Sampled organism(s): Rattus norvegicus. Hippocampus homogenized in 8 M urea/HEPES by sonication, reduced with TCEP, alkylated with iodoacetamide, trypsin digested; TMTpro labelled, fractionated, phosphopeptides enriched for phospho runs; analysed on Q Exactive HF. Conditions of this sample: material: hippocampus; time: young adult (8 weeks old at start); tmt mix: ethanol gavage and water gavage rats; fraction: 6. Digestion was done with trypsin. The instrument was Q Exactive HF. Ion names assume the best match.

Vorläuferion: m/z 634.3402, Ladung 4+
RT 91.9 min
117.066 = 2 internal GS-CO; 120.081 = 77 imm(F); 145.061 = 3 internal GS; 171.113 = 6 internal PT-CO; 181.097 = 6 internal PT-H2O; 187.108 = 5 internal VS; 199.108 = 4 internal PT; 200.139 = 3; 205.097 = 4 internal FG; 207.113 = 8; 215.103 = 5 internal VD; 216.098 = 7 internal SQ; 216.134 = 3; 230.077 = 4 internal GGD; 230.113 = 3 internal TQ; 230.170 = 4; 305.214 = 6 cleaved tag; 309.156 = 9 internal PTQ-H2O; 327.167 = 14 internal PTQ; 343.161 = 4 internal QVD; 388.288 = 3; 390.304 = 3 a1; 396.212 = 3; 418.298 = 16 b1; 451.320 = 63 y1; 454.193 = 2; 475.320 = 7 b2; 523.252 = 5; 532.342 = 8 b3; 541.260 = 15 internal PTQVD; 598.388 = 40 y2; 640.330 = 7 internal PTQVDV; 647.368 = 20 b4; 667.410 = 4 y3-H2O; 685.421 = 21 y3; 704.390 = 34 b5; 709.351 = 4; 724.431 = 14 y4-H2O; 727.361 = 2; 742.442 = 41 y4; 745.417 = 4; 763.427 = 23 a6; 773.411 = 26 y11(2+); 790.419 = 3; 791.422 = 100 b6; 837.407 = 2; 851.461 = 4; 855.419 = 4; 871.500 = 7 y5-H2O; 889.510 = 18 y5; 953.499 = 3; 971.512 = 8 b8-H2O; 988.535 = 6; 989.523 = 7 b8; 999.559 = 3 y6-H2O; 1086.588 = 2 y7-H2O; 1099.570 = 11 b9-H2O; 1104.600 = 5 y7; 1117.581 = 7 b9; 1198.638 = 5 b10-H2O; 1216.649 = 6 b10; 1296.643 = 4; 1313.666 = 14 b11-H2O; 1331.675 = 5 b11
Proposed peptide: (+304.21)-LGGDGSPTQVDVSQFGSFK(+304.21) 99%
Modifications: a TMTpro tag on the N-terminus and a TMTpro tag on K19; Elemental formula: C100[13C]14H178N24[15N]4O36; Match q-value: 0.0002; Source protein: Microtubule-associated protein 1B (Map1b, P15205); Taxon: Rattus norvegicus; Residues the ladder does not order: P7-T8, S13-Q14